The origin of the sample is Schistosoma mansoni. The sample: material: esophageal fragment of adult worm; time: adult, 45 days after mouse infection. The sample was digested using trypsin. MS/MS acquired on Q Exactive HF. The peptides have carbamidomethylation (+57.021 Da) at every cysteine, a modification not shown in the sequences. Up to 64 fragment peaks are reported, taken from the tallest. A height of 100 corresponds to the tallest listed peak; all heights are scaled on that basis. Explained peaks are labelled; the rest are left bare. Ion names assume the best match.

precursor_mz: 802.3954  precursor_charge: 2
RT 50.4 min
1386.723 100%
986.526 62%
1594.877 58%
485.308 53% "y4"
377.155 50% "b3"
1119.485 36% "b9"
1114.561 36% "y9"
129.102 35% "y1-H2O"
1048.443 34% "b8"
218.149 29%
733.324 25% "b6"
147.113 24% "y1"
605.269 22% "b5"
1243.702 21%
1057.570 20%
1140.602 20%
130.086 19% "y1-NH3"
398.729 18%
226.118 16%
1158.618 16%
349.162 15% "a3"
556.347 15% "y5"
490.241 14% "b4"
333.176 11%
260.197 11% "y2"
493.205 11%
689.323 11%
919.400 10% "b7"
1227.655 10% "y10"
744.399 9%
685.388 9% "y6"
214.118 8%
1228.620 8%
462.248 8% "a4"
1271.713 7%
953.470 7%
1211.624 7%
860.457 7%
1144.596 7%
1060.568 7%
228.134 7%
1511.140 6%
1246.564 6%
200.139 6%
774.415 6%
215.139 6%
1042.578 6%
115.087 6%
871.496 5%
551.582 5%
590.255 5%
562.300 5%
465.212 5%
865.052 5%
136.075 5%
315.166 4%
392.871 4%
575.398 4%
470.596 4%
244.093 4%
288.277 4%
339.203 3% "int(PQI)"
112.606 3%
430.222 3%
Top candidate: (-17.03)-QQHIDQWEAPQIK
Posterior probability: 0.99
Calculated mass: 1602.7791 Da
Cleavages seen: 9 of 12
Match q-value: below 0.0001
Precursor neutral mass: 1602.776 Da